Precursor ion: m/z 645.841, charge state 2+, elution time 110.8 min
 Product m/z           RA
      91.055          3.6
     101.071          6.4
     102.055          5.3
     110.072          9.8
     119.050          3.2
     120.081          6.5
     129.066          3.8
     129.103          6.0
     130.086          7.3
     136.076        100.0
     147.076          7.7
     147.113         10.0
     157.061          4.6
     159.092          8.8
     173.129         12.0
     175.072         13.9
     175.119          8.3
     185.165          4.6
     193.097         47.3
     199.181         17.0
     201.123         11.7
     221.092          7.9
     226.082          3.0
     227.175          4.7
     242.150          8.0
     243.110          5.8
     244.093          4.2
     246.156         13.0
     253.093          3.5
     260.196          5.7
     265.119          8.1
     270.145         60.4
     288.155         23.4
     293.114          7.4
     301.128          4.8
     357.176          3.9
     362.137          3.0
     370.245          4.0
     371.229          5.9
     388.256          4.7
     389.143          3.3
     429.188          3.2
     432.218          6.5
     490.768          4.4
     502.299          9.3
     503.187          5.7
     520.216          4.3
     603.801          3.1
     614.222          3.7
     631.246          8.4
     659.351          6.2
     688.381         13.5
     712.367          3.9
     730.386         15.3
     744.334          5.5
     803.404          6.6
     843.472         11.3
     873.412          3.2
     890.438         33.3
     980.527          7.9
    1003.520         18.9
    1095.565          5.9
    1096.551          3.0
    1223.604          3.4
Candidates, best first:
  SSIISDWNQIK 99%
Modifications: none
Chemical formula: C57H91N15O19
Theoretical neutral mass: 1289.6616 Da
Explained intensity: 40%
Backbone bonds with an ion: 9 of 10
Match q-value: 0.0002
Protein match: CUB_2 domain-containing protein (CELE_Y47H9C.1, Q9XWE2)
Residues whose order the peaks leave open: none
Annotated peaks: 147.11 is y1, 260.20 is y2, 388.26 is y3, 502.30 is y4, 688.38 is y5, 803.40 is y6, 890.44 is y7, 1003.52 is y8, 175.07 is b2, 288.16 is b3, 129.10 is y1-H2O, 130.09 is y1-NH3, 370.25 is y3-H2O, 371.23 is y3-NH3, 873.41 is y7-NH3, 157.06 is b2-H2O, 270.15 is b3-H2O, 147.08 is a2, 389.14 is internal SDW, 429.19 is internal WNQ, 503.19 is internal SDWN, 101.07 is Imm-Q, 159.09 is Imm-W
Probable co-eluting peptide: GYYESLQDHLANIGEAR/3 at m/z 645.98, with 175.12 is y1, 221.09 is b2, 246.16 is y2, 432.22 is y4, 659.35 is y6, 730.39 is y7, 843.47 is y8, 980.53 is y9

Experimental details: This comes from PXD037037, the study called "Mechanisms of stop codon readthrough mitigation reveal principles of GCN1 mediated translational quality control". Species in the dataset: Caenorhabditis elegans and Homo sapiens. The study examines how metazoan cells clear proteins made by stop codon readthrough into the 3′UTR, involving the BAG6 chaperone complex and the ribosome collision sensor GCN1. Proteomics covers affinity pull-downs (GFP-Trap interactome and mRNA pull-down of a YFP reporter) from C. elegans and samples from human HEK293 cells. The proteins had been digested by trypsin. Fragmentation by HCD; spectra measured on Q Exactive HF.